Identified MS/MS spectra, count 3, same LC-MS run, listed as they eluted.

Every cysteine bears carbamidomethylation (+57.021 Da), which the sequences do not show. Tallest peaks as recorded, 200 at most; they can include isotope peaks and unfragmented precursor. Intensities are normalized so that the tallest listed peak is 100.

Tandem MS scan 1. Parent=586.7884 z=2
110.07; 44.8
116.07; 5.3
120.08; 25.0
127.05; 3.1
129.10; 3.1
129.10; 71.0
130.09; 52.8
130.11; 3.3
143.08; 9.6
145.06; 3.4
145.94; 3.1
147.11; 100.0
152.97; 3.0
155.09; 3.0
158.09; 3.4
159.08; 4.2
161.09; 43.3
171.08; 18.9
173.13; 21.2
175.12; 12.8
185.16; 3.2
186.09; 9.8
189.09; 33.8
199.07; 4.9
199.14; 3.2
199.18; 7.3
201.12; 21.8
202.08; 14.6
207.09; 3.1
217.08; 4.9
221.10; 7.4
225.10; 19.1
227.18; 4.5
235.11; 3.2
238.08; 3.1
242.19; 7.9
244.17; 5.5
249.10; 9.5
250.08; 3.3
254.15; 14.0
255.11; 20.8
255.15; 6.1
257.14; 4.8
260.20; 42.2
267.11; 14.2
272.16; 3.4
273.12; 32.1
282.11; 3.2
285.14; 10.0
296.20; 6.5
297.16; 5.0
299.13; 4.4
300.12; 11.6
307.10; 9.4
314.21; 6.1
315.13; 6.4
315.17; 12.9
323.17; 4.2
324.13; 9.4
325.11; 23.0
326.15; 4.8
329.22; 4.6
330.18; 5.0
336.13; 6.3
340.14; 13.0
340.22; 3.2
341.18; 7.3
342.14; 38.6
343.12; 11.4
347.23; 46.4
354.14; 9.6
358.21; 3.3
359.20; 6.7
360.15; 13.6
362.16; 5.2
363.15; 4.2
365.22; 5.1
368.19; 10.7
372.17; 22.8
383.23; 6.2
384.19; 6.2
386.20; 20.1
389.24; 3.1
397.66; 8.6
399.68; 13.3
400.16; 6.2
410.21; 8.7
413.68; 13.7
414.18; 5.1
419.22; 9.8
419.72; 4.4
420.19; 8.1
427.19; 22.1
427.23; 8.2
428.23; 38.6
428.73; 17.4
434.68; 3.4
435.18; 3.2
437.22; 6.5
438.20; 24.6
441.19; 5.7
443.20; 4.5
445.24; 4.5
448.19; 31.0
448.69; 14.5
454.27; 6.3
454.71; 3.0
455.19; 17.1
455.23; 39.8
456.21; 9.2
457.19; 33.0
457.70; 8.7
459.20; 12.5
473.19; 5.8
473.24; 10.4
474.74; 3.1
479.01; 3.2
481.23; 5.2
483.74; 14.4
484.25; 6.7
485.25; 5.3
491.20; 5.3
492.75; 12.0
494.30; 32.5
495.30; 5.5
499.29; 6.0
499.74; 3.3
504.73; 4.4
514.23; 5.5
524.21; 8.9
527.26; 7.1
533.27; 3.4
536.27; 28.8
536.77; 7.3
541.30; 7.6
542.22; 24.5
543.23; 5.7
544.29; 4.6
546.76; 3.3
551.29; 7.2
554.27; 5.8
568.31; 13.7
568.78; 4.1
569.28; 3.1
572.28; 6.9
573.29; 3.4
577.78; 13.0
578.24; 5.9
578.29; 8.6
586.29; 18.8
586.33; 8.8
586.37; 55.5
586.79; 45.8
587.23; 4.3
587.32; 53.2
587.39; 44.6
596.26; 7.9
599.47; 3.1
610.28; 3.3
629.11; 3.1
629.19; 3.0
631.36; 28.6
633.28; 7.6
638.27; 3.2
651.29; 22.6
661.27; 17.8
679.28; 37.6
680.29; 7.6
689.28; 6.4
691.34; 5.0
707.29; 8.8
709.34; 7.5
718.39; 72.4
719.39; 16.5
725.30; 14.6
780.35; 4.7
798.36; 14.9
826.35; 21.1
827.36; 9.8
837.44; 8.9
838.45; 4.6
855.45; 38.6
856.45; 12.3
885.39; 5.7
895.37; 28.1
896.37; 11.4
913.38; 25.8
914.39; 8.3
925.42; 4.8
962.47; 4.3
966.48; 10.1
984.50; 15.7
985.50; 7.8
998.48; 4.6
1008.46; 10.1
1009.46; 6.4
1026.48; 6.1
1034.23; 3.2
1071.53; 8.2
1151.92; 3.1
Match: TSEHSHFSLK
Certainty: very high, 99%
Mods: none
Formula: C51H77N15O17
Calculated mass: 1171.5622 Da
Mass error: +0.1 ppm
Share of listed intensity explained: 62%
Measured neutral mass: 1171.562 Da
Identified fragments: immonium H (110.07); immonium F (120.08); y1-H2O (129.10); y1-NH3 (130.09); y1-H2O isotope (130.11); y1 (147.11); a2 (161.09); b2-H2O (171.08); int SL-CO (173.13); b2 (189.09); int SE-H2O (199.07); int SL (201.12); int HS-H2O (207.09); int SE (217.08); int HS (225.10); int FS (235.11); y2-H2O (242.19); int EH-H2O (249.10); int HF-CO (257.14); y2 (260.20); int EH (267.11); int HF (285.14); b3-H2O (300.12); y3-H2O (329.22); int SEH-H2O (336.13); b6 2+ (340.14); y3 (347.23); int SEH (354.14); int HSH (362.16); int SHF (372.17); b7 2+ (413.68); b7 2+ isotope (414.18); y7-H2O 2+ (419.22); y7-H2O 2+ isotope (419.72); a4 (427.19); y7 2+ (428.23); y7 2+ isotope (428.73); b8-H2O 2+ (448.19); b8-H2O 2+ isotope (448.69); b4 (455.19); b8 2+ (457.19); b8 2+ isotope (457.70); int SHFS (459.20); y8-H2O 2+ (483.74); y8-H2O 2+ isotope (484.25); int HFSL (485.25); int EHSH (491.20); y8 2+ (492.75); y4 (494.30); y4 isotope (495.30); b9-H2O 2+ (504.73); a5 (514.23); b5-H2O (524.21); y9-H2O 2+ (527.26); y9 2+ (536.27); y9 2+ isotope (536.77); b5 (542.22); b5 isotope (543.23); precursor-H2O 2+ (577.78); precursor-H2O 2+ isotope (578.29); precursor 2+ (586.79); y5 (631.36); a6 (651.29); b6-H2O (661.27); b6 (679.28); b6 isotope (680.29); y6 (718.39); y6 isotope (719.39); a7 (798.36); b7 (826.35); b7 isotope (827.36); y7-H2O (837.44); y7-H2O isotope (838.45); y7 (855.45); y7 isotope (856.45); a8 (885.39); b8-H2O (895.37); b8-H2O isotope (896.37); b8 (913.38); b8 isotope (914.39); y8-H2O (966.48); y8 (984.50); y8 isotope (985.50); b9-H2O (1008.46); b9-H2O isotope (1009.46); y9 (1071.53)

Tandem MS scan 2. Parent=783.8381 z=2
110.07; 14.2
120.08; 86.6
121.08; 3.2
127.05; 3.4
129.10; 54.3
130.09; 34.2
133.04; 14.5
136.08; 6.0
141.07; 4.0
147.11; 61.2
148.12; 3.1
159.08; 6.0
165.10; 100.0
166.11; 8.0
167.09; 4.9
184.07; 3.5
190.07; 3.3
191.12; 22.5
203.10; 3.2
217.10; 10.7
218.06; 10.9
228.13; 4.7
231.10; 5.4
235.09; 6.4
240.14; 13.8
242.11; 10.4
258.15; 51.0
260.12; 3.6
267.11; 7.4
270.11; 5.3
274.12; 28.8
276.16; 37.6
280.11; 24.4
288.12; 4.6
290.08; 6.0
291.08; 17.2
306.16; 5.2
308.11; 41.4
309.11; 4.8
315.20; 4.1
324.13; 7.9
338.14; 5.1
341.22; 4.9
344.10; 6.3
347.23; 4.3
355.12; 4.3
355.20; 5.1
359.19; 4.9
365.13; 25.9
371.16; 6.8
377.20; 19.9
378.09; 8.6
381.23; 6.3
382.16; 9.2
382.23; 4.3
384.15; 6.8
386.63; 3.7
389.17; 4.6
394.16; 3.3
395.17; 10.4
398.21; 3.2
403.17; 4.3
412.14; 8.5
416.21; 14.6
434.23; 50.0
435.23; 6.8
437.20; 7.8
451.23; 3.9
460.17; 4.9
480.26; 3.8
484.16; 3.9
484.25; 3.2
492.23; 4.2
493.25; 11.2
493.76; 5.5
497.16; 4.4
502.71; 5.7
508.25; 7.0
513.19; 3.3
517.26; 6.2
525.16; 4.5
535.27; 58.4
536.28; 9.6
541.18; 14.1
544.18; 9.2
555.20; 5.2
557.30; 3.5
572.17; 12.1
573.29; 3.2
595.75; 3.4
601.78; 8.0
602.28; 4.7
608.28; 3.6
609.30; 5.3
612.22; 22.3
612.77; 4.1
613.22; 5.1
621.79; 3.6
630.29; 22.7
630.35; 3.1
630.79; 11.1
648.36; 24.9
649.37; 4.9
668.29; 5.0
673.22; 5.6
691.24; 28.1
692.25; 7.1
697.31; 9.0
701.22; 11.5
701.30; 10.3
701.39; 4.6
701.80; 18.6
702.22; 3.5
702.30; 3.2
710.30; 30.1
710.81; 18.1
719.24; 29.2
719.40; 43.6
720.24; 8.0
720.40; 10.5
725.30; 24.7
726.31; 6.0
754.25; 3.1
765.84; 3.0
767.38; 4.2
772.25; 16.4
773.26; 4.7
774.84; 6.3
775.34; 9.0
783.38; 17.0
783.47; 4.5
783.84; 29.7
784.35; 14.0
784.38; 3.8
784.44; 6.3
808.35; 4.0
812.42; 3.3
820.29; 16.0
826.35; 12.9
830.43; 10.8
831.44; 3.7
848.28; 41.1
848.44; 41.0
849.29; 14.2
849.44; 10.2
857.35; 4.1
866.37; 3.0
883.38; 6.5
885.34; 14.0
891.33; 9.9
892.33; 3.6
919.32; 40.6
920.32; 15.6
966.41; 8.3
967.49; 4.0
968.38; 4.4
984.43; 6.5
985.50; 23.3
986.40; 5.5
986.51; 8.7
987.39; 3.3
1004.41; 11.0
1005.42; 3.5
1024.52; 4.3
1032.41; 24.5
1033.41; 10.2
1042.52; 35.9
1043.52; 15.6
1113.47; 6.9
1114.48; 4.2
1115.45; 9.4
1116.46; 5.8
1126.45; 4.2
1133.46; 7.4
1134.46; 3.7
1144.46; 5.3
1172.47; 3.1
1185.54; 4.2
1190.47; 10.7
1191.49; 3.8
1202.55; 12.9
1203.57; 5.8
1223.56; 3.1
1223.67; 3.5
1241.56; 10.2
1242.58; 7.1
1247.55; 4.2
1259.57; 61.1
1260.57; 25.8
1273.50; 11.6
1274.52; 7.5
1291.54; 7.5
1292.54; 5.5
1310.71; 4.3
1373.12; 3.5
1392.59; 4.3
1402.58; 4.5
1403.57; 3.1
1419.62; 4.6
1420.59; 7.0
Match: FCGCGHEALTGTEK
Certainty: very high, 99%
Mods: only the fixed ones
Formula: C64H99N19O23S2
Calculated mass: 1565.6603 Da
Mass error: +0.9 ppm
Share of listed intensity explained: 69%
Measured neutral mass: 1565.662 Da
Identified fragments: immonium H (110.07); immonium F (120.08); immonium F isotope (121.08); y1-H2O (129.10); y1-NH3 (130.09); immonium C(cam) (133.04); int TG-H2O (141.07); y1 (147.11); y1 isotope (148.12); int TG (159.08); int CG-CO (190.07); int TE-CO (203.10); int CG (218.06); int TE (231.10); int TGT-H2O (242.11); y2-H2O (258.15); int TGT (260.12); int HE (267.11); int GTE-H2O (270.11); y2 (276.16); a2 (280.11); int GTE (288.12); b2 (308.11); b2 isotope (309.11); int GHE (324.13); int CGH (355.12); y3-H2O (359.19); b3 (365.13); y3 (377.20); int CGC (378.09); int TGTE (389.17); int GHEA (395.17); int GCGH (412.14); y4-H2O (416.21); y4 (434.23); y4 isotope (435.23); int HEAL (451.23); b8 2+ (460.17); int CGHE (484.16); y9-H2O 2+ (484.25); y9 2+ (493.25); y9 2+ isotope (493.76); a4 (497.16); y5-H2O (517.26); b4 (525.16); y5 (535.27); y5 isotope (536.28); b11 2+ (595.75); y11 2+ (601.78); y11 2+ isotope (602.28); y12 2+ (630.29); y6-H2O (630.35); y12 2+ isotope (630.79); y6 (648.36); y6 isotope (649.37); a6 (691.24); a6 isotope (692.25); y13-H2O 2+ (701.30); y7-H2O (701.39); y13-NH3 2+ (701.80); y13-NH3 2+ isotope (702.30); y13 2+ (710.30); y13 2+ isotope (710.81); b6 (719.24); y7 (719.40); b6 isotope (720.24); y7 isotope (720.40); precursor-H2O 2+ (774.84); precursor-H2O 2+ isotope (775.34); precursor 2+ (783.84); precursor 2+ isotope (784.35); a7 (820.29); y8-H2O (830.43); y8-H2O isotope (831.44); b7 (848.28); y8 (848.44); b7 isotope (849.29); y8 isotope (849.44); a8 (891.33); a8 isotope (892.33); b8 (919.32); b8 isotope (920.32); y9-H2O (967.49); y9 (985.50); y9 isotope (986.51); a9 (1004.41); a9 isotope (1005.42); y10-H2O (1024.52); b9 (1032.41); b9 isotope (1033.41); y10 (1042.52); y10 isotope (1043.52); b10-H2O (1115.45); b10-H2O isotope (1116.46); b10 (1133.46); b10 isotope (1134.46); b11-H2O (1172.47); b11 (1190.47); y11 (1202.55); y11 isotope (1203.57); y12-H2O (1241.56); y12 (1259.57); y12 isotope (1260.57); b12-H2O (1273.50); y13-NH3 (1402.58)

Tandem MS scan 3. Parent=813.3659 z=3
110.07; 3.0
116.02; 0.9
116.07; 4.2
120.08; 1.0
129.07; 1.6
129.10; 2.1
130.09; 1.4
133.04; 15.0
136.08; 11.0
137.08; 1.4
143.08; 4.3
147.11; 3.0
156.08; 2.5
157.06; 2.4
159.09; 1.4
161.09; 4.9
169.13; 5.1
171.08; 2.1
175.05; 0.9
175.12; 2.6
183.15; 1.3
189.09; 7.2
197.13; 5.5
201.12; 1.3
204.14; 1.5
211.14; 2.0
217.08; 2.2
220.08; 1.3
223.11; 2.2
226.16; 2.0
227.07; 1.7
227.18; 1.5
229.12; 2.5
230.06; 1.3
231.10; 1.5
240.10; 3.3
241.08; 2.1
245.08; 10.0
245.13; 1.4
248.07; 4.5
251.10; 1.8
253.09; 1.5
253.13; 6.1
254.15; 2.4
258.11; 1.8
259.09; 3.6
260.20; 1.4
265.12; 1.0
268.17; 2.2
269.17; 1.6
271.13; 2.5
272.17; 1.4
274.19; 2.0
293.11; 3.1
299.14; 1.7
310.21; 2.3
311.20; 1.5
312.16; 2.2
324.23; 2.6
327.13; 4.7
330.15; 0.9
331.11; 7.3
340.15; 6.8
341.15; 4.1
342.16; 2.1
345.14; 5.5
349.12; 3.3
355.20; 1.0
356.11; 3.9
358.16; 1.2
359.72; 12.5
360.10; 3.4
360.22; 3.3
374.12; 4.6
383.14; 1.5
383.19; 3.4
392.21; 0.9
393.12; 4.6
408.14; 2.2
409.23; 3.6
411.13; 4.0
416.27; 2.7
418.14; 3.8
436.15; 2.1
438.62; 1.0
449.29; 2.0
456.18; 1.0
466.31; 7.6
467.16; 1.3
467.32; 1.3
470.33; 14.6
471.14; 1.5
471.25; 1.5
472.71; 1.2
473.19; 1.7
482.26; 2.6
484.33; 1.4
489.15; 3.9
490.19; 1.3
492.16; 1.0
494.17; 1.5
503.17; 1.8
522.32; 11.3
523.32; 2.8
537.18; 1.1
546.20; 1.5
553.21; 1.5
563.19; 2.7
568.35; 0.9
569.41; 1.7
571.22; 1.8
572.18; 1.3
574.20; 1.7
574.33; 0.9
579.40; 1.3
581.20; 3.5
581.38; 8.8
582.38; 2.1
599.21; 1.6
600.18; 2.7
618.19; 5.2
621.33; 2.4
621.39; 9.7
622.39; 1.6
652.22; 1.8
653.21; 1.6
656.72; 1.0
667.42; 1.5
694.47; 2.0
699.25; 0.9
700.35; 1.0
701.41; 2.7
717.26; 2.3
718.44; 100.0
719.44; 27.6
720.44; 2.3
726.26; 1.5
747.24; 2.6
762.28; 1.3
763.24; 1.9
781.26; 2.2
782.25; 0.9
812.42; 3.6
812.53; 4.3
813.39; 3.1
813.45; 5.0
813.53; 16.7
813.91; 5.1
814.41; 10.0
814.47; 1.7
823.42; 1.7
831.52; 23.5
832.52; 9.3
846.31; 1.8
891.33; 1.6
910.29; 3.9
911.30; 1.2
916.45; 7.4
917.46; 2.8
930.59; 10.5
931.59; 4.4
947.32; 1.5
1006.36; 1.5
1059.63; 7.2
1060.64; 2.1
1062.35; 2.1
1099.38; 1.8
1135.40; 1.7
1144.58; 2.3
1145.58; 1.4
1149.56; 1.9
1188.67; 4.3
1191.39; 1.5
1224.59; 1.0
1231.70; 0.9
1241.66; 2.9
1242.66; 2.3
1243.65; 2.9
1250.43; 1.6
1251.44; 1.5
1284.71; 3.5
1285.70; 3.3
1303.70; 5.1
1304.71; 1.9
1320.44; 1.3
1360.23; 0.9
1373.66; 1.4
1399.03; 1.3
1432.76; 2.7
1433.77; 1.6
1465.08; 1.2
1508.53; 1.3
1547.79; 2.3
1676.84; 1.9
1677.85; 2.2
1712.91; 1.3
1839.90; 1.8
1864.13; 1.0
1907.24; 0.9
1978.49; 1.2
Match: STCSYYEDEDEEVLPVLRPH
Certainty: very high, 99%
Mods: only the fixed ones
Formula: C105H156N26O39S
Calculated mass: 2437.0744 Da
Mass error: +0.6 ppm
Share of listed intensity explained: 61%
Measured neutral mass: 2437.076 Da
Identified fragments: immonium H (110.07); immonium C(cam) (133.04); immonium Y (136.08); immonium Y isotope (137.08); y1 (156.08); a2 (161.09); int PV-CO (169.13); b2-H2O (171.08); int LP-CO (183.15); b2 (189.09); int PV (197.13); int EV-CO (201.12); int LP (211.14); int ED-CO (217.08); int CS-CO (220.08); int SY-CO (223.11); int ED-H2O (227.07); int EV (229.12); int CS-H2O (230.06); int EE-CO (231.10); int EE-H2O (241.08); int ED (245.08); int CS (248.07); int SY (251.10); y2 (253.13); int EE (259.09); int YE-CO (265.12); int YE (293.11); int VLP (310.21); y5 2+ (311.20); b3-H2O (331.11); int EEV-H2O (340.15); b3 (349.12); int EDE-H2O (356.11); int EEV (358.16); y6 2+ (359.72); int DED (360.10); y6 2+ isotope (360.22); int EDE (374.12); y3-NH3 (392.21); int CSY-H2O (393.12); int YED (408.14); y3 (409.23); int CSY (411.13); y7 2+ (416.27); b4-H2O (418.14); b4 (436.15); int YYE (456.18); int PVLR (466.31); int PVLR isotope (467.32); int EEVL (471.25); int DEEV (473.19); int EDED (489.15); int EDEE (503.17); y4 (522.32); y4 isotope (523.32); int YEDE (537.18); a5 (571.22); int CSYY (574.20); b5-H2O (581.20); b5 (599.21); y5 (621.39); y5 isotope (622.39); y6-NH3 (701.41); y6 (718.44); y6 isotope (719.44); y6 2nd isotope (720.44); b6 (762.28); y7 (831.52); y7 isotope (832.52); b7 (891.33); y8 (930.59); y8 isotope (931.59); y9 (1059.63); y9 isotope (1060.64); b9 (1135.40); y10 (1188.67); b10 (1250.43); b10 isotope (1251.44); y11 (1303.70); y11 isotope (1304.71); y12 (1432.76); y12 isotope (1433.77); y13 (1547.79)

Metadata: The specimen is from Homo sapiens. The sample: clinical group: histologically normal; time: adult; material: frontal cortex; extract: basic reversed-phase peptide fractionation; method: basic reversed-phase fractionation, LTQ Orbitrap Elite; fraction: 02. The technique used to fragment the peptides was HCD.